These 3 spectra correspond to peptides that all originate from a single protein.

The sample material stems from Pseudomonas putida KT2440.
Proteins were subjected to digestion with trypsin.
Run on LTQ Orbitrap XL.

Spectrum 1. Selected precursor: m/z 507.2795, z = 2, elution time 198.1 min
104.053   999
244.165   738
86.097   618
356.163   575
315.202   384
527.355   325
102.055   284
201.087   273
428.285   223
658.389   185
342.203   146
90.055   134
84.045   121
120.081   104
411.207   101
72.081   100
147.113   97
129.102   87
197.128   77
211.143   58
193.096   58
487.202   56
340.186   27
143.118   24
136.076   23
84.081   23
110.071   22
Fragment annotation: y1 = 147.113, y2 = 244.165, y3 = 315.202, y4 = 428.285, y5 = 527.355, y6 = 658.389, b3 = 356.163, b4 = 487.202, y1-H2O = 129.102, a1 = 84.045, a2 = 197.128, immonium V = 72.081, immonium K-NH3 = 84.081, immonium L/I = 86.097, immonium M = 104.053
Leading candidate: [-17.0265]-QLMMVIAPK
Certainty: 99%
Other possibilities: none close

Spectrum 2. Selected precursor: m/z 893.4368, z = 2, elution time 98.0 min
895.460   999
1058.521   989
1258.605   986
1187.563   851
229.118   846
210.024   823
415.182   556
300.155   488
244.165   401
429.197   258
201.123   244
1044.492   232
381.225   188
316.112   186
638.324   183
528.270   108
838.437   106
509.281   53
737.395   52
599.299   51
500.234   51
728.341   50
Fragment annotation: y2 = 244.165, y3 = 381.225, y4 = 509.281, y5 = 638.324, y6 = 737.395, y7 = 838.437, y8 = 895.460, y9 = 1058.521, y10 = 1187.563, y11 = 1258.605, b2 = 229.118, b3 = 300.155, b4 = 415.182, b5 = 528.270, b6 = 599.299, b7 = 728.341, a2 = 201.123, EAD internal = 316.112, EADL internal = 429.197
Leading candidate: VEADLAEYGTVEQHPK
Certainty: 99%
Other possibilities: none close

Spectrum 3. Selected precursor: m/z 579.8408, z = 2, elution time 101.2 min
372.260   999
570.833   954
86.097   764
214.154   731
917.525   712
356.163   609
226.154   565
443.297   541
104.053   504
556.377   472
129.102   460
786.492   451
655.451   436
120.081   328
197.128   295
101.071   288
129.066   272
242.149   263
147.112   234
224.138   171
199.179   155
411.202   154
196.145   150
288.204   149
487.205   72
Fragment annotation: y1 = 147.112, y3 = 372.260, y4 = 443.297, y5 = 556.377, y6 = 655.451, y7 = 786.492, y8 = 917.525, b2 = 242.149, y1-H2O = 129.102, b2-H2O = 224.138, b3-NH3 = 356.163, b4-NH3 = 487.205, a1 = 101.071, a2 = 214.154, precursor-H2O²⁺ = 570.833, PK internal = 226.154, immonium L/I = 86.097, immonium M = 104.053
Leading candidate: QLMMVIAPKK
Certainty: 99%
Other possibilities: none close

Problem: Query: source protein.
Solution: Translation initiation factor IF-3 (infC, Q88K26).

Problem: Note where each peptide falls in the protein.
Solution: VEADLAEYGTVEQHPK (152-167), QLMMVIAPK (172-180), QLMMVIAPKK (172-181).

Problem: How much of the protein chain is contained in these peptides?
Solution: 26 out of 183 residues (14%).